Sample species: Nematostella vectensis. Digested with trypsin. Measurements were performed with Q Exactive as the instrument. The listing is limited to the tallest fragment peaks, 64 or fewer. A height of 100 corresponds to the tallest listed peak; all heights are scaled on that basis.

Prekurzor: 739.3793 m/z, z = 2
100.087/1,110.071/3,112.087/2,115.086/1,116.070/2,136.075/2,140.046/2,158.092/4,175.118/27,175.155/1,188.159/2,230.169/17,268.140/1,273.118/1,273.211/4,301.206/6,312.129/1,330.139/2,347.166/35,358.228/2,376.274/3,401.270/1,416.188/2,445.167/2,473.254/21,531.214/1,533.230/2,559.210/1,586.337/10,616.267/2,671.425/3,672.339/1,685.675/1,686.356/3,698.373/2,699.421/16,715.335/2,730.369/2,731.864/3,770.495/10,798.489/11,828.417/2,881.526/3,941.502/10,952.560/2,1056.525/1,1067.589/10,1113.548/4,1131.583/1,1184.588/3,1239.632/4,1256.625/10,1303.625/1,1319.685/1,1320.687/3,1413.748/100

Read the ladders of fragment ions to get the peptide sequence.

Taking the precursor at m/z 739.3793 with its charge of 2+, we get a neutral mass of 1476.744 Da.

With water plus a proton (19.018) as the starting point, the y ladder from the C-terminus reads:
y1 175.118: +156.100 = R
y3 347.166: +172.048 = tentatively D + G, order unknown
y ion 533.230: +186.064 = tentatively W, or A + D, or E + G, order unknown
MH+ - last y ion: 944.52 = residues not identified by this step

b series, N-terminal residue first, counted from a proton (1.007):
b1 301.206: +300.199 = A with the terminal +229.16
b2 358.228: +57.022 = G
b3 473.254: +115.026 = D
b4 586.337: +113.083 = L/I
b5 699.421: +113.084 = L/I
b6 798.489: +99.068 = V
b ion 1131.583: +333.094 = residues not identified by this step
b ion 1303.625: +172.042 = tentatively D + G, order unknown
Step from the final b ion to the whole peptide (MH+ - H2O): 156.12 = R

The complement of y 533.230 lies 147.04 from b 798.489: M(+15.99)

Putting the steps together: (tmt)-AGDLLVM(ox)[186.064 Da][172.042 Da]R. This is not a full sequence. I and L are not distinguished.

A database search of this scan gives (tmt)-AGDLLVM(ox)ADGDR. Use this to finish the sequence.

186.064: AD, 186.064 by calculation
172.042: GD, 172.048 by calculation
Total: 1476.745 Da calculated, 1476.744 Da from the precursor.

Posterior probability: 0.99
Peaks accounted for:
| m/z | ion |
|---|---|
| 175.118 | y1 |
| 347.166 | y3 |
| 533.230 | y5 |
| 301.206 | b1 |
| 358.228 | b2 |
| 473.254 | b3 |
| 586.337 | b4 |
| 699.421 | b5 |
| 798.489 | b6 |
| 1131.583 | b9 |
| 1303.625 | b11 |
| 158.092 | y1-NH3 |
| 273.118 | y2-NH3 |
| 330.139 | y3-NH3 |
| 445.167 | y4-NH3 |
| 616.267 | y6-CH4SO |
| 715.335 | y7-CH4SO |
| 828.417 | y8-CH4SO |
| 941.502 | y9-CH4SO |
| 1056.525 | y10-CH4SO |
| 1113.548 | y11-CH4SO |
| 881.526 | b7-CH4SO |
| 952.560 | b8-CH4SO |
| 1067.589 | b9-CH4SO |
| 1239.632 | b11-CH4SO |
| 273.211 | a1 |
| 671.425 | a5 |
| 770.495 | a6 |
| 730.369 | parent-H2O^2 |
| 112.087 | R-NH3 immonium |
| 230.169 | cleaved tag |